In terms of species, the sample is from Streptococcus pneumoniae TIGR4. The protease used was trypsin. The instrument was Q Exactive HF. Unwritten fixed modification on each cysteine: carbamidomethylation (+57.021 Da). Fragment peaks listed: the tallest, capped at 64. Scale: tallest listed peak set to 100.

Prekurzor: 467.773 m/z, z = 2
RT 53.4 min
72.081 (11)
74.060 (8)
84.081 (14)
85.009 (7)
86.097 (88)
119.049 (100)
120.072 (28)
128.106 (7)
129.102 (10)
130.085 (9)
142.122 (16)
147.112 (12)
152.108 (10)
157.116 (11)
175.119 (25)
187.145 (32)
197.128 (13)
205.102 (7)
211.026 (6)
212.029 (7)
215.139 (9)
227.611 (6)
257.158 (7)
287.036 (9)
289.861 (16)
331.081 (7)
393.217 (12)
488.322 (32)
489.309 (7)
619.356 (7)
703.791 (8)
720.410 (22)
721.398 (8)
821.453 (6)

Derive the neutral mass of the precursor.
The m/z less the proton mass (1.00728), all multiplied by 2, is 933.531 Da.

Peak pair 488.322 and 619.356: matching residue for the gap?
The step is 131.034; methionine (M) has residue mass 131.040 and matches it.

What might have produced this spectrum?
LTTMTLVR
Confidence: high, 99%
Alternatives: n/a

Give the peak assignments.
72.081: V immonium
74.060: T immonium
86.097: L/I immonium
175.119: y1
187.145: a2
197.128: b2-H2O
215.139: b2
257.158: y2-NH3
488.322: y4
619.356: y5
720.410: y6
821.453: y7

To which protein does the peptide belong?
Probable nitronate monooxygenase (fabK, A0A0H2UNJ5), residues 148 to 155.

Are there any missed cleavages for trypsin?
No missed cleavages.

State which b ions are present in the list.
b2.

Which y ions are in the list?
y1, y4, y5, y6 and y7.